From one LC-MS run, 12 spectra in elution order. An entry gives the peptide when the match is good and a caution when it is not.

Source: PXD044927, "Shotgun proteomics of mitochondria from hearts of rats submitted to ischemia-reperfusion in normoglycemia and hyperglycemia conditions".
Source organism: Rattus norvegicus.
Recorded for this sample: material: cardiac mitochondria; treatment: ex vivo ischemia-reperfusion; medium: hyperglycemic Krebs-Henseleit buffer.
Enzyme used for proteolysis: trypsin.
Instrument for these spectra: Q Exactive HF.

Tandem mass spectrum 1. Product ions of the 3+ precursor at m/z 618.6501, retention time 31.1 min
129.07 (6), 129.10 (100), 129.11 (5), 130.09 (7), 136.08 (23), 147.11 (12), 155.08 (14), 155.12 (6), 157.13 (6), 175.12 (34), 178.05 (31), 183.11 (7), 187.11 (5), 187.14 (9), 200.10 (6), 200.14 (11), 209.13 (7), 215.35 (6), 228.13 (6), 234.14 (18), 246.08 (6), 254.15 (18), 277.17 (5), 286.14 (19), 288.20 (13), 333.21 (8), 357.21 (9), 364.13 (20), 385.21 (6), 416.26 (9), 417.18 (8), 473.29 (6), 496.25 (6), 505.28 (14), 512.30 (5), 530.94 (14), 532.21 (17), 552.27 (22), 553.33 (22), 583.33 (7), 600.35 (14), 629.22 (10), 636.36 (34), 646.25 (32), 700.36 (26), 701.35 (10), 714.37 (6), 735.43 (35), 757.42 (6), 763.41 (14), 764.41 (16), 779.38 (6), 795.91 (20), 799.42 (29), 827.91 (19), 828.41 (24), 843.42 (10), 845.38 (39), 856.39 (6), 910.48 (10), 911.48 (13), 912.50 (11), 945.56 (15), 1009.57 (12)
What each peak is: imm. R (129.11), y(1) (175.12), b(2)-NH3 (183.11), b(2) (200.14), internal-PGV (254.15), y(4)^2 (277.17), y(2) (288.20), y(3) (416.26), internal-PGVM[Dioxidation] (417.18), y(8)-CH4SO^2 (473.29), y(8)^2 (505.28), internal-PGVM[Dioxidation]D (532.21), y(14)^3 (552.27), y(4) (553.33), y(5)-CH4SO (636.36), internal-PGVM[Dioxidation]DN (646.25), y(5) (700.36), y(6)-CH4SO (735.43), y(13)^2 (779.38), y(14)-CH4SO^2 (795.91), y(6) (799.42), y(14)^2 (827.91), y(14)^2 M+1 (828.41), b(8) (845.38), y(7) (912.50), y(8)-CH4SO (945.56), y(8) (1009.57)
Proposed peptides: {"KAPGVM[Dioxidation]DNPLVM[Oxidation]HQLR": "fairly confident, 85%"}

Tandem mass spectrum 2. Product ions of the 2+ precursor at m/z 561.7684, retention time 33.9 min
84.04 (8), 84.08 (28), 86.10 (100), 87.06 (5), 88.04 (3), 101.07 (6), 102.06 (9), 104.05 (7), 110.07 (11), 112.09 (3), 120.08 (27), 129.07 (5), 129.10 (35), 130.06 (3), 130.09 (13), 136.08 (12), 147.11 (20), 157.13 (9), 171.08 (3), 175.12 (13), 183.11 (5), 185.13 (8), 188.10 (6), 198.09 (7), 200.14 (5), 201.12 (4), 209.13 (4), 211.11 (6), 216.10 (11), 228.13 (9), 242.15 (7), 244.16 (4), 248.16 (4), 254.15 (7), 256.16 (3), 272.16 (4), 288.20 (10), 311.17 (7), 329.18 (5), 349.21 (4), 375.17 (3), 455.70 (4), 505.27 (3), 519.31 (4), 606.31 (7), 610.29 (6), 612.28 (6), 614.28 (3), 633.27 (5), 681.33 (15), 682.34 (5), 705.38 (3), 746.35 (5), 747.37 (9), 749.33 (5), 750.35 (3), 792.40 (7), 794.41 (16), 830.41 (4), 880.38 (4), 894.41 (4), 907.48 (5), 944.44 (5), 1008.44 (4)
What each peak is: imm. K-NH3 (84.08), imm. L/I (86.10), imm. N (87.06), imm. M (104.05), y(1)-H2O (129.10), y(1)-NH3 (130.09), y(1) (147.11), a(2) (200.14), b(2)-NH3 (211.11), b(2) (228.13), y(2) (248.16), internal-GLT-H2O (254.15), internal-GLT (272.16), b(3)-CH4SO (311.17), y(3) (349.21), b(3) (375.17), y(5) (519.31), y(6) (747.37), y(7)-CH4SO (830.41), y(7) (894.41), y(8)-CH4SO (944.44), y(8) (1008.44)
Proposed peptides: {"INM[Oxidation]C[Nethylmaleimide]GLTTK picked at isotope +1": "confident, 99%"}

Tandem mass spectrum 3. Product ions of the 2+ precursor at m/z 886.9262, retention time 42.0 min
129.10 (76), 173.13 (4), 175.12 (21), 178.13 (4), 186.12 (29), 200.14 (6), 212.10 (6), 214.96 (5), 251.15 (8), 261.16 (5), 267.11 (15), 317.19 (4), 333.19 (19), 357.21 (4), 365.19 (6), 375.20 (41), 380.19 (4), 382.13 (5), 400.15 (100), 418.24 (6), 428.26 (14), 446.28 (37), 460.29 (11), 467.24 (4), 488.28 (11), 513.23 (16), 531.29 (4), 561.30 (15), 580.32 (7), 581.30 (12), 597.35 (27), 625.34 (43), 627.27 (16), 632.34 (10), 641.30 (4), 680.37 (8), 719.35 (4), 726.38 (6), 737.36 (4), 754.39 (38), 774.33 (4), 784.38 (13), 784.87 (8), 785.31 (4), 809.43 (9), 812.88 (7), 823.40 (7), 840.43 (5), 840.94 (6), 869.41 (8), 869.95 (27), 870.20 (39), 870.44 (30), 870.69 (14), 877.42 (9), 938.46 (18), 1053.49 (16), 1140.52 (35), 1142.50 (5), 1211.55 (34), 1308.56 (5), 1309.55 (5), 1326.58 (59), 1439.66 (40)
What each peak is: y(1) (175.12), y(3) (317.19), b(3) (333.19), internal-KLD (357.21), y(4) (418.24), b(4)-H2O (428.26), b(4) (446.28), b(5) (561.30), y(5) (581.30), b(6) (632.34), y(6) (680.37), y(14)^2 (784.38), prec-H2O^2 (877.42), y(8) (938.46), y(9) (1053.49), y(10) (1140.52), y(11) (1211.55), y(12)-H2O (1308.56), y(12)-NH3 (1309.55), y(12) (1326.58), y(13) (1439.66)
Proposed peptides: {"FGKLDASDEEVYTAAR picked at isotope +1": "confident, 99%"}

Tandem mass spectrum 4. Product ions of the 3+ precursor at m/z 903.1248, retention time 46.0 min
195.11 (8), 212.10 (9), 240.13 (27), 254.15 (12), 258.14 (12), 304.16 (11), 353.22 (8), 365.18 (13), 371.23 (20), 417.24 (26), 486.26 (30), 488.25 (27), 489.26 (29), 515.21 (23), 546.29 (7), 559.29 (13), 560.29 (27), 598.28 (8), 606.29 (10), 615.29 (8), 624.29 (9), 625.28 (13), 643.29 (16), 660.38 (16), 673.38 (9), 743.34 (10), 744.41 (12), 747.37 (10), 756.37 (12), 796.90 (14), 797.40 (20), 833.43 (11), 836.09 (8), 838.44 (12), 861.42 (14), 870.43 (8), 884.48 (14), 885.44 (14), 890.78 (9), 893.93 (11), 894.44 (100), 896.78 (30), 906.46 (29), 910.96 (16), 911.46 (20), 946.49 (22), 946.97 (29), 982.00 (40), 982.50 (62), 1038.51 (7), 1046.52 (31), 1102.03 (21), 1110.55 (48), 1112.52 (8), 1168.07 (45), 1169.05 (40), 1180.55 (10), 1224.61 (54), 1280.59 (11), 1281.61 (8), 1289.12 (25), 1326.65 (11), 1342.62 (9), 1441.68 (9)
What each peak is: b(2)-H2O (240.13), b(2) (258.14), y(2) (304.16), b(3)-H2O (353.22), b(3) (371.23), y(3) (417.24), b(4) (486.26), b(11)-NH3^2 (598.28), y(12)^2 (747.37), y(13)^2 (796.90), y(13)^2 M+1 (797.40), y(14)^2 (861.42), b(8) (885.44), y(7) (894.44), prec-NH3^3 (896.78), b(16)^2 (906.46), y(15)^2 (910.96), y(15)^2 M+1 (911.46), y(16)^2 (946.49), y(17)^2 (982.00), y(17)^2 M+1 (982.50), y(18)^2 (1046.52), y(19)-NH3^2 (1102.03), y(19)^2 (1110.55), y(20)^2 (1168.07), y(21)^2 (1224.61), y(22)-NH3^2 (1280.59), b(12)-H2O (1281.61), y(22)^2 (1289.12)
Proposed peptides: {"KEIDQEAAVEVSQLRDPQHDLER picked at isotope +2": "confident, 99%"}

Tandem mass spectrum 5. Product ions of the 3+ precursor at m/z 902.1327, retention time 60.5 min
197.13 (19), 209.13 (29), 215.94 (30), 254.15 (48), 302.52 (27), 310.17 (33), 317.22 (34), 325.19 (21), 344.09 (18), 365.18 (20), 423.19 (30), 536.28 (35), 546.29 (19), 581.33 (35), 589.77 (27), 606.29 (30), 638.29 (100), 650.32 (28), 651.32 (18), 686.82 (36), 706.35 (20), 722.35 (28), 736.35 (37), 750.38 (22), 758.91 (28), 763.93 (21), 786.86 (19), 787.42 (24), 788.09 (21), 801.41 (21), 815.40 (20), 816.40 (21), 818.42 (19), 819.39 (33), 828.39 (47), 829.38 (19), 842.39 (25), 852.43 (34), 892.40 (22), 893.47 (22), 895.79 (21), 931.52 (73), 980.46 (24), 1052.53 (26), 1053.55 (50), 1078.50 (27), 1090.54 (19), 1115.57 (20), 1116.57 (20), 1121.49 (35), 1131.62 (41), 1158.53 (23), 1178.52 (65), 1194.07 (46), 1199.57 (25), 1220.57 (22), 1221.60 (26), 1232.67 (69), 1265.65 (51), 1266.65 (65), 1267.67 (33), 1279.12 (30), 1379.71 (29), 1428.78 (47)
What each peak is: y(3) (317.22), b(2) (344.09), b(9)^2 (589.77), b(10)^2 (638.29), b(11)^2 (686.82), b(12)^2 (736.35), b(13)^2 (786.86), y(7)-NH3 (801.41), y(7) (818.42), b(14)-H2O^2 (828.39), prec-H2O^3 (895.79), y(8) (931.52), y(20)-NH3^2 (1115.57), b(8) (1121.49), y(10) (1131.62), b(9) (1178.52), b(20)^2 (1194.07), y(11) (1232.67), b(22)^2 (1279.12), y(13) (1428.78)
Proposed peptides: {"C[Nethylmaleimide]DLHRLEEGPPVTTVLTREDGLK picked at isotope +1": "confident, 99%"}

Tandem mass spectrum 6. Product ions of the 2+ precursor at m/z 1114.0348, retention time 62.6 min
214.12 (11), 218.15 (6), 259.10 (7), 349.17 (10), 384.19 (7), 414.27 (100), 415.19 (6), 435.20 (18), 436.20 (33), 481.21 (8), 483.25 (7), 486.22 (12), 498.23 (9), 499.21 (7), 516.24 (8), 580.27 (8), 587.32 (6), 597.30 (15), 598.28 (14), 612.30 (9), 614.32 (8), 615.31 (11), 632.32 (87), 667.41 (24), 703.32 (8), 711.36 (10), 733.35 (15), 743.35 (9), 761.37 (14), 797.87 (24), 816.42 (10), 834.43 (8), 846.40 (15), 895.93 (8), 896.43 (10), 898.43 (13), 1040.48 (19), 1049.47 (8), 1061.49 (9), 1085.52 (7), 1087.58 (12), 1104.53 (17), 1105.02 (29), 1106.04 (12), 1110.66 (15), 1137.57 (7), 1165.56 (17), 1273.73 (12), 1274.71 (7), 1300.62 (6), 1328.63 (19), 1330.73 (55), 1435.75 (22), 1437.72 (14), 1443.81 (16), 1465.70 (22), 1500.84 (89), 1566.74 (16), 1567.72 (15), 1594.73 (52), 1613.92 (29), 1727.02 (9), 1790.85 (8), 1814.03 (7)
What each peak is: y(3) (349.17), b(3) (435.20), y(4) (436.20), internal-PVSSD (486.22), y(6)-H2O (614.32), y(6) (632.32), b(10)^2 (733.35), y(7)-H2O (743.35), y(7) (761.37), b(11)^2 (797.87), b(12)^2 (846.40), b(13)^2 (895.93), y(14)^2 (896.43), y(8) (898.43), b(16)^2 (1040.48), y(9) (1061.49), prec-H2O^2 (1104.53), prec-NH3^2 (1105.02), a(8) (1137.57), b(8) (1165.56), b(9) (1328.63), b(10) (1465.70), a(11) (1566.74), b(11) (1594.73), b(13) (1790.85)
Proposed peptides: {"RYDLLC[Nethylmaleimide]LYYHEPVSSDK picked at isotope +1": "confident, 99%"}

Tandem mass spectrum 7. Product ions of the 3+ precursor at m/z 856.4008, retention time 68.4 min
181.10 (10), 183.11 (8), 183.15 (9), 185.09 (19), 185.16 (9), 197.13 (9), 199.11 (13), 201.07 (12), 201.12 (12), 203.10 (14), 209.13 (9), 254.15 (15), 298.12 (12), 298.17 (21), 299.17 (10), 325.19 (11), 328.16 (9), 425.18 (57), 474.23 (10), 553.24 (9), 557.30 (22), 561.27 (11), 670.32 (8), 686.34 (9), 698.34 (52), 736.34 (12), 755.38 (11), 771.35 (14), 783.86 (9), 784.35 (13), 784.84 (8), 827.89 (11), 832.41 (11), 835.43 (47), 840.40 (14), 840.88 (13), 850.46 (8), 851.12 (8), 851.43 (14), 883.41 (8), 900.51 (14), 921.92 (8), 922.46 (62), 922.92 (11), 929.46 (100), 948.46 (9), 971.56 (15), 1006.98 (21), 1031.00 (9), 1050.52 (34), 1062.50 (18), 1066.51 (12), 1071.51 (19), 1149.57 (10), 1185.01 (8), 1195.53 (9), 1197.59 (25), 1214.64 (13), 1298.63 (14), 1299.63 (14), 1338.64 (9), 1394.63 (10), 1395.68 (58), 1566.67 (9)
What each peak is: a(1) (201.07), a(2) (298.12), internal-QGL (299.17), internal-PVQ (325.19), b(3) (425.18), b(4) (553.24), y(17)^2 (783.86), y(17)^2 M+1 (784.35), y(10) (832.41), y(18)^2 (840.40), y(19)^2 (921.92), y(11) (929.46), y(21)^2 (1006.98), y(22)-NH3^2 (1062.50), y(12) (1066.51), y(16) (1338.64), y(17) (1566.67)
Proposed peptides: {"C[Nethylmaleimide]PVQGLYLC[Nethylmaleimide]GSGAHPGGGVMGAAGR picked at isotope +2": "fairly confident, 90%"}

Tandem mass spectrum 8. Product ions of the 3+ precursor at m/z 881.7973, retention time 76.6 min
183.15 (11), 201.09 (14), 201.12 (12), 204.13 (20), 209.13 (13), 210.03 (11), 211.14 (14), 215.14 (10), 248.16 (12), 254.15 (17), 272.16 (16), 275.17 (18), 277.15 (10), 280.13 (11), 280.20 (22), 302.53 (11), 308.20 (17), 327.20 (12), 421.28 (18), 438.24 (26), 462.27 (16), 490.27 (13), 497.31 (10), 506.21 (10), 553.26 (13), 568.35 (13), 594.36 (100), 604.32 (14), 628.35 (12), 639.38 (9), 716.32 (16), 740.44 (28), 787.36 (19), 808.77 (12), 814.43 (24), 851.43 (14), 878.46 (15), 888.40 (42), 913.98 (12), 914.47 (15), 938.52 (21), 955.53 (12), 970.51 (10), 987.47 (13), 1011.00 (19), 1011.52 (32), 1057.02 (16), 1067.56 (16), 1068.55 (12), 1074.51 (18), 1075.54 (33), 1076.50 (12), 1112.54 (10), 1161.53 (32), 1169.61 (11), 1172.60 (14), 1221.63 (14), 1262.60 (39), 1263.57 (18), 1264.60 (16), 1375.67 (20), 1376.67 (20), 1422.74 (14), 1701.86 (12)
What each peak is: b(2) (201.09), y(2) (204.13), internal-VTA-H2O (254.15), internal-VTA (272.16), y(3) (275.17), b(3)-H2O (280.13), internal-PPI (308.20), internal-PTK (327.20), internal-PPII (421.28), y(4) (438.24), b(5)-H2O (490.27), y(5) (553.26), internal-PPIIF (568.35), internal-PPIIFA (639.38), y(6) (716.32), y(7) (787.36), y(23)^3 (814.43), y(16)^2 (851.43), y(8) (888.40), y(9) (987.47), y(19)^2 (1011.00), y(20)^2 (1067.56), y(10) (1074.51), y(11) (1161.53), y(22)^2 (1172.60), y(12) (1262.60), y(13) (1375.67), y(13) M+1 (1376.67), y(16) (1701.86)
Proposed peptides: {"EAPPIIFATPTKLTSSVTAYDYAGK picked at isotope +2": "confident, 99%"}

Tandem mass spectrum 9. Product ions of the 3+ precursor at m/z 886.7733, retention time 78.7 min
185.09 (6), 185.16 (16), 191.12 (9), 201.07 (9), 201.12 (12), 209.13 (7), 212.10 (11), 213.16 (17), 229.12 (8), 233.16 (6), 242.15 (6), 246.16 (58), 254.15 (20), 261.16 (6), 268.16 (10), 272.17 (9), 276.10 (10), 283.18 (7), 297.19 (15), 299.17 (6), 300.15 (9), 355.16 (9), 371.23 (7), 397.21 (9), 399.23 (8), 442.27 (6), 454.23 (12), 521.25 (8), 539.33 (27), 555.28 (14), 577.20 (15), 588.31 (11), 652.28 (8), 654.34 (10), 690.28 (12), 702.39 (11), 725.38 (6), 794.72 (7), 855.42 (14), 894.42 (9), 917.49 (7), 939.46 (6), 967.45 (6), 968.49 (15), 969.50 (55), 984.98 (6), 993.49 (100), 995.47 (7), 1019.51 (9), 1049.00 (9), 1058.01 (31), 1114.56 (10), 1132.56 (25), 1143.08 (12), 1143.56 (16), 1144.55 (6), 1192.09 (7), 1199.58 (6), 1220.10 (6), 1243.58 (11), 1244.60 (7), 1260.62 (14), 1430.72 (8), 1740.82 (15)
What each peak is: a(2) (191.12), internal-GPG (212.10), y(2) (246.16), internal-PGL (268.16), internal-GLE (300.15), internal-PGLE (397.21), y(10)^2 (588.31), y(21)^3 (794.72), y(17)-NH3^2 (984.98), y(17)^2 (993.49), y(9) (1019.51), y(18)-H2O^2 (1049.00), y(18)^2 (1058.01), y(19)^2 (1114.56), y(22)^2 (1220.10)
Proposed peptides: {"AFGPGLEPTGC[Nethylmaleimide]IVDRPAEFTIDAR picked at isotope +1": "fairly confident, 90%"}

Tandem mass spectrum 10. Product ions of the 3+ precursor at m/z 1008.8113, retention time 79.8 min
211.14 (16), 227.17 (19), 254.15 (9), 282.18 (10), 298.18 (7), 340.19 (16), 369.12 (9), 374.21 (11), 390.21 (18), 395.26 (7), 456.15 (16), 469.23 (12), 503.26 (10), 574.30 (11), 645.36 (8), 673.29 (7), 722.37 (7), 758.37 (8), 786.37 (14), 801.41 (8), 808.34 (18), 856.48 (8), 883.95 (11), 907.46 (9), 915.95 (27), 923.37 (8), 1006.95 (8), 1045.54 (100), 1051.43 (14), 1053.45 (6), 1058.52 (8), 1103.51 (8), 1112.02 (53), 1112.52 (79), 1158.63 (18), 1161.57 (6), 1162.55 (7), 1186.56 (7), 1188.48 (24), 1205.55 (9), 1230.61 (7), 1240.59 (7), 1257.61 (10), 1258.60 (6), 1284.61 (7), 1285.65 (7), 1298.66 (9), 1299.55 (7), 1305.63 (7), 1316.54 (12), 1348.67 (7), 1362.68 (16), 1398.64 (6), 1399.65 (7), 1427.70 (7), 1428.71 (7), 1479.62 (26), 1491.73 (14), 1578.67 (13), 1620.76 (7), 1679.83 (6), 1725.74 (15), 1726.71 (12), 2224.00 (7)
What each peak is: b(2) (227.17), internal-PIS (298.18), y(3) (390.21), internal-PISSLF (645.36), y(7) (808.34), y(8) (923.37), y(17)^2 (1006.95), y(9) (1051.43), y(19)-NH3^2 (1103.51), y(19)^2 (1112.02), y(19)^2 M+1 (1112.52), y(20)^2 (1161.57), y(10) (1188.48), y(22)^2 (1240.59), y(11) (1316.54), y(12) (1479.62), y(13) (1578.67), y(14) (1725.74)
Proposed peptides: {"IIC[Nethylmaleimide]SASVPISSLFVYQHQDSESDQSR picked at isotope +3": "confident, 99%"}

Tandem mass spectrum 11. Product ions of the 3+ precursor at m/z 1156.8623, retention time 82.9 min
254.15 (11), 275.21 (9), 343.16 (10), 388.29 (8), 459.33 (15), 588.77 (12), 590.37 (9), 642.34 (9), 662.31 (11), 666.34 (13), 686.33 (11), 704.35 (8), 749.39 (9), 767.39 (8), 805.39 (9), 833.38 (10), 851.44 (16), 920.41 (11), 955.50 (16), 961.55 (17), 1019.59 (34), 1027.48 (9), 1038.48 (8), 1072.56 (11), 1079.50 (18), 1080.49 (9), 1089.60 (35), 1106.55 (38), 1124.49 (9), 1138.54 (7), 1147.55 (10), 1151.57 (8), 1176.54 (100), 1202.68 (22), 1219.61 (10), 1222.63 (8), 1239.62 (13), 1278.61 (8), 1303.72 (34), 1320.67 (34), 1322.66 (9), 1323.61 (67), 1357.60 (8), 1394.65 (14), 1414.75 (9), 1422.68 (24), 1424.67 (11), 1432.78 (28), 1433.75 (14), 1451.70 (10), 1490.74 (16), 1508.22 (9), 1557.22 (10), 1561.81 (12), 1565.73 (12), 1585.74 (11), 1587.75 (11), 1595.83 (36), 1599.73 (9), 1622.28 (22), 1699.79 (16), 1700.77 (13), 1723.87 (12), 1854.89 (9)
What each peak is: y(10)^2 (588.77), y(11)^2 (662.31), b(7) (805.39), y(8) (851.44), b(8) (920.41), y(9) (1079.50), y(10) (1176.54), y(11) (1323.61), y(12) (1422.68), y(13) (1585.74), y(14) (1700.77)
Proposed peptides: {"IM[Oxidation]KEMGVDPDQETYIN[Deamidated]YVFPC[Nethylmaleimide]FGSVQSAR picked at isotope +2": "tentative, 50%", "IMKEM[Oxidation]GVDPDQETYINYVFPC[Nethylmaleimide]FGSVQSAR picked at isotope +3": "doubtful, 15%", "IM[Oxidation]KEMGVDPDQETYINYVFPC[Nethylmaleimide]FGSVQSAR picked at isotope +3": "doubtful, 10%", "IM[Oxidation]KEMGVDPDQ[Deamidated]ETYINYVFPC[Nethylmaleimide]FGSVQSAR picked at isotope +2": "doubtful, 10%"}

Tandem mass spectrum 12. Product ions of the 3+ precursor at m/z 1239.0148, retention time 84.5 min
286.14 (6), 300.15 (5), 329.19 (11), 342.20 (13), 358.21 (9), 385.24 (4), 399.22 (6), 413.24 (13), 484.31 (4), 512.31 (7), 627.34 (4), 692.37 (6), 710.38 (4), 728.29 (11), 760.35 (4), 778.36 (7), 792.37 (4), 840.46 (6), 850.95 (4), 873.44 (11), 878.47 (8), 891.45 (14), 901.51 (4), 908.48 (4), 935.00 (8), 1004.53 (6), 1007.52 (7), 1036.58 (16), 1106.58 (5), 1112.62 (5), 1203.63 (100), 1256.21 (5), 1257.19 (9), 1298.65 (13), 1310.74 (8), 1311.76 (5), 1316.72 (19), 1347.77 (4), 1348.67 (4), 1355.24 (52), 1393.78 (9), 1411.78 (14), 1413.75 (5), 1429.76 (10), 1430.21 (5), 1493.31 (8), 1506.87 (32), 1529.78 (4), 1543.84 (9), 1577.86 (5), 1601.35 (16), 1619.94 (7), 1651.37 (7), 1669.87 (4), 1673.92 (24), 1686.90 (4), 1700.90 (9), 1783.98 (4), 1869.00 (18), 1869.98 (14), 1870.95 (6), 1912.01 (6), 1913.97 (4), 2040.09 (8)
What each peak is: internal-DAV (286.14), internal-LDA (300.15), y(3) (329.19), b(3) (342.20), internal-PFL (358.21), a(4) (385.24), internal-LDAV (399.22), b(4) (413.24), a(5) (484.31), b(5) (512.31), b(6) (627.34), y(6) (692.37), b(7)-H2O (710.38), b(8)-H2O (873.44), y(8) (878.47), b(8) (891.45), y(16)^2 (901.51), b(9) (1004.53), y(9) (1007.52), y(10) (1106.58), y(11) (1203.63), y(22)^2 (1257.19), y(12) (1316.72), y(24)^2 (1355.24), y(25)^2 (1411.78), y(26)^2 (1493.31), y(27)^2 (1543.84), y(28)^2 (1601.35), b(15) (1669.87), y(15) (1673.92), y(16)-H2O (1783.98), b(17) (1912.01), b(18) (2040.09)
Proposed peptides: {"LLDAVDTYIPVPTRDLEKPFLLPVESVYSIPGR picked at isotope +2": "confident, 99%"}